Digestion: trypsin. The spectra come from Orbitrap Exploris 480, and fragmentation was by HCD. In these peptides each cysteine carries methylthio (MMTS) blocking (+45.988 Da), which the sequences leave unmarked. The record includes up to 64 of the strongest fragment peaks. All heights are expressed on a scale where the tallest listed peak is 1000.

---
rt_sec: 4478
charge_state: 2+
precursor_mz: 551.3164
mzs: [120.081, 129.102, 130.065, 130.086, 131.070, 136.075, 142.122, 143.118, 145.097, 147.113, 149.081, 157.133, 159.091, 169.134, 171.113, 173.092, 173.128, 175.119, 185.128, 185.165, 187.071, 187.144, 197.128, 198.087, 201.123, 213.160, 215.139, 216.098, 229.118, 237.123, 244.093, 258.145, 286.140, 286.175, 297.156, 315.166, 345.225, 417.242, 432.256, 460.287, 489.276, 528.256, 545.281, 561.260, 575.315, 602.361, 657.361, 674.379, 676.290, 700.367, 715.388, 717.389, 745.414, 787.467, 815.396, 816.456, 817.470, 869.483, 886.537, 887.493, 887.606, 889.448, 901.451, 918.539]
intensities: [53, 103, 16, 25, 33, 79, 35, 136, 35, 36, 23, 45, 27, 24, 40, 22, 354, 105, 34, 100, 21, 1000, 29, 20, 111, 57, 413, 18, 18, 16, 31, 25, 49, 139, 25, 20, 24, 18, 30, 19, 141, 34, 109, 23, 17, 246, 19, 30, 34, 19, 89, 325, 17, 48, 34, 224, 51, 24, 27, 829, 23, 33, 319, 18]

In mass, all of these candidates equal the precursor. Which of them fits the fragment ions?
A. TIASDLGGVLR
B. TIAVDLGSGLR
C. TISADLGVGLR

B (TIAVDLGSGLR).

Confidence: 0.99
Peak assignments: 143.118 [internal AV-CO], 157.133 [internal IA-CO], 171.113 [internal AV], 175.119 [y1], 185.128 [internal IA], 187.144 [a2], 197.128 [b2-H2O], 201.123 [internal DL-CO], 215.139 [b2], 229.118 [internal DL], 258.145 [internal LGS], 286.140 [internal AVD], 286.175 [b3], 315.166 [internal LGSG], 345.225 [y3], 432.256 [y4], 489.276 [y5], 602.361 [y6], 700.367 [y7-NH3], 717.389 [y7], 816.456 [y8], 869.483 [y9-H2O], 887.493 [y9]